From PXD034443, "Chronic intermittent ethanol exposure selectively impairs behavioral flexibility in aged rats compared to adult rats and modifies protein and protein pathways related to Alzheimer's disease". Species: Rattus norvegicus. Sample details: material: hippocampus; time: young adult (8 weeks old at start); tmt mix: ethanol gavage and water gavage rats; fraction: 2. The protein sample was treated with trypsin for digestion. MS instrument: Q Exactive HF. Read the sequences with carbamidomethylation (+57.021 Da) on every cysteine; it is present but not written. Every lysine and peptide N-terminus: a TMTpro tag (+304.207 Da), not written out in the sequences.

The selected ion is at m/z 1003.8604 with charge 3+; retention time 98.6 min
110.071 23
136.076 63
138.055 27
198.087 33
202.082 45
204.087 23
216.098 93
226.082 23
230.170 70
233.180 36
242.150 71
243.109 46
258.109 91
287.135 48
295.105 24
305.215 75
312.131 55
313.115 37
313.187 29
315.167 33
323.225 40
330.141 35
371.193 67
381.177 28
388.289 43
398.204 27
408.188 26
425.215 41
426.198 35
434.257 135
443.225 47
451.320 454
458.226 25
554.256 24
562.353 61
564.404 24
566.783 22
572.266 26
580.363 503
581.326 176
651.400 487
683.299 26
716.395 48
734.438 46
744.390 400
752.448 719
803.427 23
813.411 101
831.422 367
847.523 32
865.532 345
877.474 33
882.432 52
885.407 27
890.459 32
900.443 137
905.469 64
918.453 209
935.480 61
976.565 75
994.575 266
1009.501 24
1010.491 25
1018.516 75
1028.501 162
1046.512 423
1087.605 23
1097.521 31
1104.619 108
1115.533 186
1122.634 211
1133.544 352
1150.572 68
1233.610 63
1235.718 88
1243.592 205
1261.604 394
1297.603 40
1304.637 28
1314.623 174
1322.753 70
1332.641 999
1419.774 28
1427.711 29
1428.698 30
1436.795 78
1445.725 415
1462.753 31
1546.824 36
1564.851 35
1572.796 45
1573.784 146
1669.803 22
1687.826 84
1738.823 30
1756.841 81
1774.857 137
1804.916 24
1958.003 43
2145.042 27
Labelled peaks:
ion	m/z
y(1) +K	451.320
y(2) +E	580.363
y(3) +A	651.400
y(4) +T	752.448
y(5) +L	865.532
y(6) +E	994.575
y(7) +Q	1122.634
y(8) +L	1235.718
y(9) +S	1322.753
y(10) +N	1436.795
y(11) +Q	1564.851
b(1) +E	434.257
b(2) +F	581.326
b(3) +Y	744.390
b(4) +S	831.422
b(5) +S	918.453
b(6) +Q	1046.512
b(7) +S	1133.544
b(8) +Q	1261.604
b(9) +A	1332.641
b(10) +L	1445.725
b(11) +Q	1573.784
b(12) +N	1687.826
b(13) +S	1774.857
b(16) +LQE	2145.042
y(2)-H2O	562.353
y(4)-H2O	734.438
y(5)-H2O	847.523
y(6)-H2O	976.565
y(7)-H2O	1104.619
y(10)-NH3	1419.774
b(4)-H2O	813.411
b(5)-H2O	900.443
b(6)-H2O	1028.501
b(7)-H2O	1115.533
b(8)-H2O	1243.592
b(9)-H2O	1314.623
b(10)-H2O	1427.711
b(10)-NH3	1428.698
b(12)-H2O	1669.803
b(13)-H2O	1756.841
a(3)	716.395
a(4)	803.427
a(5)	890.459
a(6)	1018.516
a(8)	1233.610
a(9)	1304.637
int SQ-H2O	198.087
int NS	202.082
int SQ	216.098
int LQ	242.150
int QN	243.109
int QE	258.109
int SQA	287.135
int QNS-H2O	312.131
int QAL	313.187
int NSL	315.167
int QNS	330.141
int LQE	371.193
int LQNS	443.225
int SLQE	458.226
imm(Y)	136.076
intact tag	305.215
Candidates, best first: {"EFYSSQSQALQNSLQELTAEK": "99%"}
Calculated monoisotopic mass: 3008.5588 Da
Bond coverage: 20 of 20
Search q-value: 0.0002
From protein: Pleckstrin homology domain-containing family D member 1 (Plekhd1, B1WBU8)
Stretches of unproven order: none